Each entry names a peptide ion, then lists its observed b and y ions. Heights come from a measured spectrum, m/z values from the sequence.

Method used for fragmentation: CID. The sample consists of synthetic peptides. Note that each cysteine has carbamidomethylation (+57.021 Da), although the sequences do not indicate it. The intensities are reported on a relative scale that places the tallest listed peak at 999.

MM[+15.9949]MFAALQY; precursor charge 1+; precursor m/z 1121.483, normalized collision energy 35
(410.124,29) "b3"
(423.224,7) "y3"
(494.261,11) "y4"
(557.192,37) "b4"
(565.298,45) "y5"
(628.229,125) "b5"
(699.266,362) "b6"
(712.366,61) "y6"
(812.350,999) "b7"
(843.407,44) "y7"
(940.409,962) "b8"
(990.442,11) "y8"

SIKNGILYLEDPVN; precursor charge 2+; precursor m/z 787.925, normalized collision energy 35
(329.182,318) "y3"
(329.218,318) "b3"
(443.261,58) "b4"
(444.209,163) "y4"
(445.261,42) "b8++"
(500.283,27) "b5"
(573.251,260) "y5"
(613.367,182) "b6"
(672.364,43) "b12++"
(686.336,999) "y6"
(687.867,157) "y12++"
(721.898,620) "b13++"
(726.451,473) "b7"
(744.409,126) "y13++"
(849.399,880) "y7"
(889.514,829) "b8"
(962.483,546) "y8"
(1002.598,427) "b9"
(1075.567,17) "y9"
(1131.641,516) "b10"
(1132.589,293) "y10"
(1246.631,707) "y11"
(1246.668,707) "b11"
(1374.726,80) "y12"
(1442.789,41) "b13"

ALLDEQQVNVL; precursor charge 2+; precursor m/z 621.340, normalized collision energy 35
(185.128,27) "b2"
(231.170,137) "y2"
(298.213,95) "b3"
(345.213,365) "y3"
(413.239,122) "b4"
(444.282,155) "y4"
(542.282,816) "b5"
(572.340,347) "y5"
(670.341,404) "b6"
(700.399,294) "y6"
(798.399,318) "b7"
(829.441,55) "y7"
(897.468,999) "b8"
(944.468,113) "y8"
(1011.511,758) "b9"
(1057.552,7) "y9"
(1110.579,296) "b10"

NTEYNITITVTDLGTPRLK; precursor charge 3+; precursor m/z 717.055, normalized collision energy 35
(216.098,35) "b2"
(257.179,1) "y4++"
(260.197,4) "y2"
(307.703,3) "y5++"
(336.214,2) "y6++"
(345.140,23) "b3"
(392.756,38) "y7++"
(416.298,5) "y3"
(450.269,14) "y8++"
(500.793,27) "y9++"
(508.204,21) "b4"
(513.351,26) "y4"
(550.327,17) "y10++"
(600.851,58) "y11++"
(614.398,36) "y5"
(622.247,31) "b5"
(657.393,57) "y12++"
(671.420,78) "y6"
(707.917,517) "y13++"
(735.331,16) "b6"
(764.459,91) "y14++"
(784.504,29) "y7"
(821.480,354) "y15++"
(836.378,25) "b7"
(899.531,38) "y8"
(903.012,999) "y16++"
(945.484,26) "b17++"
(1000.579,25) "y9"
(1002.026,33) "b18++"
(1018.057,28) "y18++"
(1050.510,4) "b9"
(1099.647,6) "y10"
(1149.579,1) "b10"
(1200.695,4) "y11"
(1250.626,1) "b11"
(1313.779,1) "y12"
(1478.737,1) "b13"

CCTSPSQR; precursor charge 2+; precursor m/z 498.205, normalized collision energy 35
(175.119,29) "y1"
(244.135,16) "y4++"
(303.178,47) "y2"
(321.069,360) "b2"
(390.210,73) "y3"
(418.190,42) "y7++"
(422.116,139) "b3"
(487.262,999) "y4"
(509.148,61) "b4"
(574.294,448) "y5"
(606.201,15) "b5"
(675.342,749) "y6"
(821.292,26) "b7"
(835.373,17) "y7"

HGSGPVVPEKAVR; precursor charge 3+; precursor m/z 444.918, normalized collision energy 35
(141.563,4) "b3++"
(170.074,2) "b4++"
(173.116,5) "y3++"
(175.119,31) "y1"
(195.088,27) "b2"
(218.601,35) "b5++"
(237.163,10) "y4++"
(268.135,16) "b6++"
(274.187,16) "y2"
(282.120,6) "b3"
(317.669,31) "b7++"
(339.141,61) "b4"
(345.224,47) "y3"
(350.211,999) "y6++"
(366.195,21) "b8++"
(399.745,83) "y7++"
(430.717,60) "b9++"
(436.194,128) "b5"
(449.279,2) "y8++"
(473.319,78) "y4"
(497.806,8) "y9++"
(526.317,50) "y10++"
(530.283,22) "b11++"
(535.262,447) "b6"
(569.833,76) "y11++"
(579.817,12) "b12++"
(598.343,190) "y12++"
(602.362,67) "y5"
(634.331,349) "b7"
(699.415,515) "y6"
(731.383,5) "b8"
(798.483,17) "y7"
(860.426,11) "b9"
(897.552,1) "y8"
(988.521,1) "b10"

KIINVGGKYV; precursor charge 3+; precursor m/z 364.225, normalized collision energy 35
(118.086,17) "y1"
(178.139,1) "b3++"
(205.126,3) "y3++"
(233.637,36) "y4++"
(235.160,26) "b4++"
(242.186,14) "b2"
(262.147,724) "y5++"
(281.150,17) "y2"
(284.694,265) "b5++"
(311.682,147) "y6++"
(313.205,379) "b6++"
(341.716,30) "b7++"
(355.270,124) "b3"
(368.703,7) "y7++"
(405.763,2) "b8++"
(409.245,26) "y3"
(425.245,21) "y8++"
(466.266,489) "y4"
(469.313,664) "b4"
(481.787,12) "y9++"
(487.295,162) "b9++"
(523.287,999) "y5"
(568.382,260) "b5"
(622.356,13) "y6"
(625.403,6) "b6"
(682.425,1) "b7"
(736.399,1) "y7"
(810.520,2) "b8"

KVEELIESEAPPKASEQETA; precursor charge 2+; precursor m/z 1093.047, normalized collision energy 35
(357.213,4) "b3"
(448.204,5) "y4"
(486.256,7) "b4"
(529.262,3) "y10++"
(577.246,5) "y5"
(599.340,29) "b5"
(613.319,3) "b11++"
(629.302,4) "y12++"
(664.278,7) "y6"
(712.424,66) "b6"
(725.893,5) "b13++"
(735.316,12) "y7"
(737.339,4) "y14++"
(761.412,6) "b14++"
(804.928,4) "b15++"
(841.467,91) "b7"
(850.423,9) "y16++"
(863.411,27) "y8"
(869.449,18) "b16++"
(914.944,7) "y17++"
(928.499,40) "b8"
(933.478,56) "b17++"
(960.463,55) "y9"
(979.465,12) "y18++"
(998.000,167) "b18++"
(1048.523,212) "b19++"
(1057.516,999) "y10"
(1057.541,999) "b9"
(1128.553,747) "y11"
(1128.578,747) "b10"
(1225.631,34) "b11"
(1257.596,32) "y12"
(1322.684,7) "b12"
(1344.628,130) "y13"
(1450.779,33) "b13"
(1473.670,97) "y14"
(1521.816,29) "b14"
(1586.754,43) "y15"
(1608.848,15) "b15"
(1699.839,17) "y16"
(1737.891,36) "b16"
(1828.881,12) "y17"
(1865.949,5) "b17"
(1957.924,4) "y18"
(1994.992,1) "b18"